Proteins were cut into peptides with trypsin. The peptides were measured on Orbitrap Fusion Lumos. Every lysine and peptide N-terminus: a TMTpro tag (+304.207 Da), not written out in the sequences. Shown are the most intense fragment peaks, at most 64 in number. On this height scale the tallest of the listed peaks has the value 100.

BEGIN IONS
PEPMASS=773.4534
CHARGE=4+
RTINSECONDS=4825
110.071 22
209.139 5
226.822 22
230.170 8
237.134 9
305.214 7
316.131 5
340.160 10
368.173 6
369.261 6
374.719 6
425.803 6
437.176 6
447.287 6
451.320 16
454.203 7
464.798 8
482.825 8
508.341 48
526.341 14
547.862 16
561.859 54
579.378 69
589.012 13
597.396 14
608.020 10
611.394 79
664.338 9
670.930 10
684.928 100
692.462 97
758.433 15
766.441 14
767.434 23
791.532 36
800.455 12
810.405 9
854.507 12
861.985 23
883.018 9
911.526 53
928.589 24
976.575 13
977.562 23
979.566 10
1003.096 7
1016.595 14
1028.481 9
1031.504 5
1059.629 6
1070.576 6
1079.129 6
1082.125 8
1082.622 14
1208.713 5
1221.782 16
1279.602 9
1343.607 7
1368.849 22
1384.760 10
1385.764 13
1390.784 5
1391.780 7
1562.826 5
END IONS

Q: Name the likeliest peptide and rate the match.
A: KLNSAVFPGGQGGPLMHVIAGK, 99%

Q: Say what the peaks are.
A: 451.320: y1, 508.341: y2, 579.378: y3, 692.462: y4, 791.532: y5, 928.589: y6, 464.798: y6^2, 1059.629: y7, 861.985: y15^2, 369.261: b1^2, 425.803: b2^2, 482.825: b3^2, 526.341: b4^2, 561.859: b5^2, 1221.782: b6, 611.394: b6^2, 1368.849: b7, 684.928: b7^2, 854.507: b11^2, 883.018: b12^2, 911.526: b13^2, 1016.595: b15^2, 767.434: b17^3, 800.455: b18^3, 209.139: internal HV-28, 237.134: internal HV, 340.160: internal PGGQ, 368.173: internal MHV, 454.203: internal PGGQGG, 110.071: H immonium, 305.214: tag ion